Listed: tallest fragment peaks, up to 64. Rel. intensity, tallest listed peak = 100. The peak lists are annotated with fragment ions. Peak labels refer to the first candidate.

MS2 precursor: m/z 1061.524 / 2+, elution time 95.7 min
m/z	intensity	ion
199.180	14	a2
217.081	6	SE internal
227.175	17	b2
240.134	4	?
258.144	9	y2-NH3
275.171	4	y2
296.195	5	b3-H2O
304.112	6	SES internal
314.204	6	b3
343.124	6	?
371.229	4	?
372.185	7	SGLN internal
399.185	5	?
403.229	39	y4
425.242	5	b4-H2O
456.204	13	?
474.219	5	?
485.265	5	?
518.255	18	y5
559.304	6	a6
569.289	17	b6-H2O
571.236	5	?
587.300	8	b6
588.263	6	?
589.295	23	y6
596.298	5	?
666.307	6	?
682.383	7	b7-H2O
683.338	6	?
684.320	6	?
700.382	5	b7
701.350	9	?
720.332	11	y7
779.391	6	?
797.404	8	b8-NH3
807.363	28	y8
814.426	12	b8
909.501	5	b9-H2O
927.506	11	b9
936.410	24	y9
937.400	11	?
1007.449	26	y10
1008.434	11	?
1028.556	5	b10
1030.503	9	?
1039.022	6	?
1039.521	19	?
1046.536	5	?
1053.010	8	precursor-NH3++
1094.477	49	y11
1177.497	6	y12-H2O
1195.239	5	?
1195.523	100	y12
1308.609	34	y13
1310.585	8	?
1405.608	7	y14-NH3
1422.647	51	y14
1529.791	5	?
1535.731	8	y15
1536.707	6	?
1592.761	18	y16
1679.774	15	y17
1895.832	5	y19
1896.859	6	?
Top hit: ILSESGLNITSAESMADGAQK
Reliability: 99%
Formula: C87H148N24O35S; Theoretical neutral mass: 2121.0260 Da; Bonds covered: 17 of 20; Residues whose order the peaks leave open: G18-A19, Q20-K21

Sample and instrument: The sample derives from Bacillus atrophaeus ATCC 9372. Peptides were produced with trypsin as the protease. MS instrument: Q Exactive HF.